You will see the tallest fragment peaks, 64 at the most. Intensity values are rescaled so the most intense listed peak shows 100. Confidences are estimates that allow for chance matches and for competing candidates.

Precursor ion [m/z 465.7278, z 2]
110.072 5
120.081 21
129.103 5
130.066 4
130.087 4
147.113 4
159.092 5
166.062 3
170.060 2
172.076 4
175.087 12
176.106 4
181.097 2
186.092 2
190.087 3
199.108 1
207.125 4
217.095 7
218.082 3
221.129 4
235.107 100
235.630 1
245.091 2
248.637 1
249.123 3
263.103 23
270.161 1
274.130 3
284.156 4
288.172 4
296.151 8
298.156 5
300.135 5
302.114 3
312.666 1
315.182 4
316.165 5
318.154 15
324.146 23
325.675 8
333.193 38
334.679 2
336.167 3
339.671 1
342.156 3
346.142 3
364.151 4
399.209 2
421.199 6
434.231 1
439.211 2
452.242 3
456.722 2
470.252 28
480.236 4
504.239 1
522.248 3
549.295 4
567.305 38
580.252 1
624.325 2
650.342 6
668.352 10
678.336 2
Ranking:
- DFTPHWK: 0.98
Modifications: none | Mass error: +1.6 ppm | Species: Homo sapiens | Order taken from the database: D1-F2
Peak assignments: Imm-H (110.07); Imm-F (120.08); y(1)-H2O (129.10); y(1)-NH3 (130.09); y(1) (147.11); Imm-W (159.09); int(TP-H2O) (181.10); int(TP) (199.11); int(FT-CO) (221.13); a(2) (235.11); b(2)-H2O (245.09); int(FT) (249.12); b(2) (263.10); y(4)(2+) (284.16); int(HW-CO) (296.15); y(2)-H2O (315.18); y(2)-NH3 (316.17); int(TPH-H2O) (318.15); int(HW) (324.15); y(5)-H2O(2+) (325.68); y(2) (333.19); y(5)(2+) (334.68); int(TPH) (336.17); b(3)-H2O (346.14); b(3) (364.15); y(6)-H2O(2+) (399.21); int(PHW) (421.20); y(3)-H2O (452.24); precursor-H2O(2+) (456.72); y(3) (470.25); int(TPHW) (522.25); y(4)-H2O (549.30); y(4) (567.31); b(5)-H2O (580.25); y(5)-H2O (650.34); y(5) (668.35)

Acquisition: The sample was taken from Homo sapiens. Fragmentation method: HCD.